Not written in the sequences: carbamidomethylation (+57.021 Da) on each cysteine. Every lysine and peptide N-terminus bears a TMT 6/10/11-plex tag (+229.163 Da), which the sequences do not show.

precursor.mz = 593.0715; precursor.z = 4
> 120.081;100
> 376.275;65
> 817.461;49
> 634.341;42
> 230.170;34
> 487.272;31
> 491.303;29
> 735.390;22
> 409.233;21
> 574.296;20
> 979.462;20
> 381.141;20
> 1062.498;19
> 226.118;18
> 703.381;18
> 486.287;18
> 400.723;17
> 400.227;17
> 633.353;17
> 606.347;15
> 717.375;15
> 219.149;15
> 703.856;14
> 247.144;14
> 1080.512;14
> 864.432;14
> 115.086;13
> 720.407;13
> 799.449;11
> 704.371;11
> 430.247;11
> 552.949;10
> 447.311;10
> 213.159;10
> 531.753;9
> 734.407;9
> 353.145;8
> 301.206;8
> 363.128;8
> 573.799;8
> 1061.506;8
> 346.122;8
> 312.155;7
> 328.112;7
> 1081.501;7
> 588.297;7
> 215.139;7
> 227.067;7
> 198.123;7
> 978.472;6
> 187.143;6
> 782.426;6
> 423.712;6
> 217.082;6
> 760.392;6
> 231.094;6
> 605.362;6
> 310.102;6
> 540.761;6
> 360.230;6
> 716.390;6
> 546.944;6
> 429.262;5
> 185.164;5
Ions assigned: immonium F (120.081), y1 (376.275), y5 (817.461), b4 (634.341), whole tag (230.170), b3 (487.272), y2 (491.303), b5 (735.390), y5++ (409.233), b7 (979.462), b8-H2O (1062.498), internal PQ (226.118), y4-NH3 (703.381), y5-NH3++ (400.723), y5-H2O++ (400.227), a4 (606.347), b5-H2O (717.375), internal VF-CO (219.149), internal VF (247.144), b8 (1080.512), b6 (864.432), y4 (720.407), y5-H2O (799.449), b2 (430.247), internal IV (213.159), b1 (301.206), internal TI (215.139), internal PQ-CO (198.123), internal TI-CO (187.143), internal DT (217.082), internal IVF (360.230), internal IV-CO (185.164)
Proposed sequence: AQ[Deamidated]GFTEDTIVFLPQTDK (highly likely, 90%)
Matched intensity: 70%
Bond coverage: 12 of 16
From protein: Prostaglandin-H2 D-isomerase (PTGDS, P41222)
Species: Homo sapiens
Precursor neutral mass: 2368.257 Da
Stretches of unproven order: I9-L12, Q14-T15

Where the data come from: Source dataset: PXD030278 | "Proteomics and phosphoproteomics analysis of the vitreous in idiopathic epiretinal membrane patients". This sample is of Homo sapiens origin. Sample conditions: material: vitreous humor. The proteins were cleaved with trypsin. The instrument was Orbitrap Exploris 480, and the fragmentation method was HCD.